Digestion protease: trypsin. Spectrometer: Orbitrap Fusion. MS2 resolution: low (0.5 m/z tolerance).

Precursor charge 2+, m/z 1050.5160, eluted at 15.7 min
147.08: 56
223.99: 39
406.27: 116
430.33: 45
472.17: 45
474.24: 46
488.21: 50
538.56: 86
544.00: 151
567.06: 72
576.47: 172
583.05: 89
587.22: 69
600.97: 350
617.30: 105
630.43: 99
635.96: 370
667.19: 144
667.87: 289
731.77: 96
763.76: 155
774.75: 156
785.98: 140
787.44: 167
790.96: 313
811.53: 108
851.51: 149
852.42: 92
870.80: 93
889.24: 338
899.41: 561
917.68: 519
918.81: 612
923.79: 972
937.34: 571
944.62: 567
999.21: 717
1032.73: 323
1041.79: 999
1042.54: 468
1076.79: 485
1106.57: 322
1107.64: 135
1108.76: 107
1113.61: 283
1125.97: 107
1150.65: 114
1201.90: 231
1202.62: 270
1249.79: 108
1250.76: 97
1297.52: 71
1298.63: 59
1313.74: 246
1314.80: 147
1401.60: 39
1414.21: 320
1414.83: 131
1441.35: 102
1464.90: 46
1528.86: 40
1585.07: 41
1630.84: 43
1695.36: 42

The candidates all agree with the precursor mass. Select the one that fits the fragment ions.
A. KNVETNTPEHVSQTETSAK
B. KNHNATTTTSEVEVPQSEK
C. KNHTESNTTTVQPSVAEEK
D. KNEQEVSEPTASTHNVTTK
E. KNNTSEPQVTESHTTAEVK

(A)
The matched b and y ions number 12 for A, 3 for B, 5 for C, 4 for D and 4 for E.

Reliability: almost certain
Matched peaks:
147.08 → y1
406.27 → y4
544.00 → y10^2 or a5
635.96 → y6
787.44 → b7
851.51 → y8
852.42 → y8 13C
870.80 → y16-H2O^2
1041.79 → parent-H2O^2
1150.65 → b10
1313.74 → y12
1314.80 → y12 13C
1414.21 → y13